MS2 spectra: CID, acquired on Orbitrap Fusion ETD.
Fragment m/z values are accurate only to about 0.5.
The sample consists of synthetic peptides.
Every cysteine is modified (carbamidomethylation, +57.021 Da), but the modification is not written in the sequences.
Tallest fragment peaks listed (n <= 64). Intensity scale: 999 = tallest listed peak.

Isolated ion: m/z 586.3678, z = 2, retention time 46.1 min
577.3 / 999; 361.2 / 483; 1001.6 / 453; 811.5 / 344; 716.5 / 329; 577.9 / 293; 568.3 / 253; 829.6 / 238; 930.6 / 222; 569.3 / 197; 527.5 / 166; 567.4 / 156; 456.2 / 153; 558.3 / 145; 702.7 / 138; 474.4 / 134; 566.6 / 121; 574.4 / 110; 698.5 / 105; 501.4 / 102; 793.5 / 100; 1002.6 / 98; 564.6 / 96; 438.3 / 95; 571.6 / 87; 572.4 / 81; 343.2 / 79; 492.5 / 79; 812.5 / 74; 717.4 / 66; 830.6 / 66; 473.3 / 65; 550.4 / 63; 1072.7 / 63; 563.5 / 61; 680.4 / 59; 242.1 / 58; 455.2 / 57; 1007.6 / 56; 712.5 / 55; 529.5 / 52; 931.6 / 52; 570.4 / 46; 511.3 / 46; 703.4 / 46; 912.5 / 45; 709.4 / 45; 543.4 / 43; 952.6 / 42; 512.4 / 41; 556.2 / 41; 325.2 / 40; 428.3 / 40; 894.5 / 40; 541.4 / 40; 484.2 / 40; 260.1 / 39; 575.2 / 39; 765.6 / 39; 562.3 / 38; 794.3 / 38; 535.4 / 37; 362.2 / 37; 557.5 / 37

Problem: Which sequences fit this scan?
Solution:
  VAATLEILTLK (confidence 99%)

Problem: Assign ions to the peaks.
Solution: 242.1 (b3) | 260.1 (y2) | 325.2 (b4-H2O) | 361.2 (y3) | 362.2 (y3 isotope) | 428.3 (a5) | 438.3 (b5-H2O) | 456.2 (b5) | 474.4 (y4) | 501.4 (y9++) | 577.3 (precursor-H2O++) | 680.4 (b7-H2O) | 698.5 (b7) | 716.5 (y6) | 717.4 (y6 isotope) | 793.5 (b8-H2O) | 811.5 (b8) | 829.6 (y7) | 830.6 (y7 isotope) | 894.5 (b9-H2O) | 930.6 (y8) | 931.6 (y8 isotope) | 1001.6 (y9) | 1002.6 (y9 isotope) | 1007.6 (b10-H2O) | 1072.7 (y10)

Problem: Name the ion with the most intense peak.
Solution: Ion precursor-H2O++ is the peak at m/z 577.3: the whole peptide after loss of water.

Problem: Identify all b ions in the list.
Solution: b3, b5, b7 and b8.

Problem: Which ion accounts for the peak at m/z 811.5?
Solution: That peak, m/z 811.5, is b8: the first 8 residues (VAATLEIL), charge 1+.